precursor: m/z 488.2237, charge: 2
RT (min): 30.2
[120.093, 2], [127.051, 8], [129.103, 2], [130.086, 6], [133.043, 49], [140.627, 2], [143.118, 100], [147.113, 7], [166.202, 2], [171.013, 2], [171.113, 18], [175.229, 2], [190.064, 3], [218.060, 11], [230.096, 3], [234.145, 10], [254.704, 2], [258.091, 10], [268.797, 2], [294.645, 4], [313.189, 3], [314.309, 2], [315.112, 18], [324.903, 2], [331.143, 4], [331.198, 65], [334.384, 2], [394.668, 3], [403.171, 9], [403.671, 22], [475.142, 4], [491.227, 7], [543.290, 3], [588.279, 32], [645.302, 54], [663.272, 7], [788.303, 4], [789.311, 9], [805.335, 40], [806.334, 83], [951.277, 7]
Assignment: GIC[+57.0215]GPC[+57.0215]PSK
P(correct): 99%
PTMs: carbamidomethylation on C3 and carbamidomethylation on C6
Molecular formula: C39H66N12O13S2
Monoisotopic mass: 974.4314 Da
Intensity explained: 74%
Bonds covered: 7 of 8
Residues the ladder does not order: G1-I2
Identified fragments: y1-H2O = 129.103 | y1-NH3 = 130.086 | Imm-C(cam) = 133.043 | a2 = 143.118 | y1 = 147.113 | b2 = 171.113 | int C[+57.0215]G-CO = 190.064 | int C[+57.0215]G = 218.060 | int PC[+57.0215]-CO = 230.096 | y2 = 234.145 | int PC[+57.0215] = 258.091 | y5^2 = 294.645 | y3-H2O = 313.189 | int C[+57.0215]GP = 315.112 | b3 = 331.143 | y3 = 331.198 | y7^2 = 403.171 | int C[+57.0215]GPC[+57.0215] = 475.142 | y4 = 491.227 | y5 = 588.279 | y6 = 645.302 | y7-NH3 = 788.303 | y7 = 805.335

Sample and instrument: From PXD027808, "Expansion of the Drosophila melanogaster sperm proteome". The material is from Drosophila melanogaster. The sample: strain: w1118; material: sperm from seminal vesicles; time: 7 days old; medium: cornmeal medium. Peptides were produced with trypsin as the protease. The experiment used Q Exactive as its mass spectrometer.